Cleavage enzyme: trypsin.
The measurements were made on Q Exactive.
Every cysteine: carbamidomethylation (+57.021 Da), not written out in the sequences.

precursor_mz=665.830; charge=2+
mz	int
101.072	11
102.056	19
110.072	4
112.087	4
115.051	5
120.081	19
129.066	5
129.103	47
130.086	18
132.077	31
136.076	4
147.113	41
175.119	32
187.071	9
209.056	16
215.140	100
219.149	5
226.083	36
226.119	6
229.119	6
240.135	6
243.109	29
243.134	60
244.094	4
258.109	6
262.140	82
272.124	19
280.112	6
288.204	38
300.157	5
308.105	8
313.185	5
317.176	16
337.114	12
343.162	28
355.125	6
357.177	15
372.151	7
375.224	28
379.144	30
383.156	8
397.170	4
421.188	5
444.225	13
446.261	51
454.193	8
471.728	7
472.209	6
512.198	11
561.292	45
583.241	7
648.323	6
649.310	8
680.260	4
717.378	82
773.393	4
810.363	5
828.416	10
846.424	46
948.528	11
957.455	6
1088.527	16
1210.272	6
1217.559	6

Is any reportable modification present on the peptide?
No, none to report.

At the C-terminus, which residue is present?
Lysine, i.e. K.

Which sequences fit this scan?
IENQEGVDAIDK
How sure: 0.99

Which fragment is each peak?
* 101.072 = Imm-Q
* 102.056 = Imm-E
* 129.103 = y1-H2O
* 130.086 = y1-NH3
* 147.113 = y1
* 187.071 = int. EG
* 215.140 = a2
* 226.083 = int. EN-H2O
* 229.119 = int. ID
* 243.109 = int. NQ
* 243.134 = b2
* 244.094 = int. EN
* 258.109 = int. QE
* 262.140 = y2
* 272.124 = int. GVD
* 300.157 = int. DAI
* 343.162 = int. GVDA
* 357.177 = b3
* 372.151 = int. ENQ
* 375.224 = y3
* 446.261 = y4
* 561.292 = y5
* 717.378 = y7
* 828.416 = y8-H2O
* 846.424 = y8
* 957.455 = y9-NH3
* 1088.527 = y10
* 1217.559 = y11

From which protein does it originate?
Pyruvate kinase (HMPREF9195_00293, A0AA87NN21, Treponema medium), residues 220 to 231.

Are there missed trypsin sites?
Missed sites: 0.

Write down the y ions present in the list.
y1, y2, y3, y4, y5, y7, y8, y10 and y11.

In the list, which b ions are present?
b2 and b3.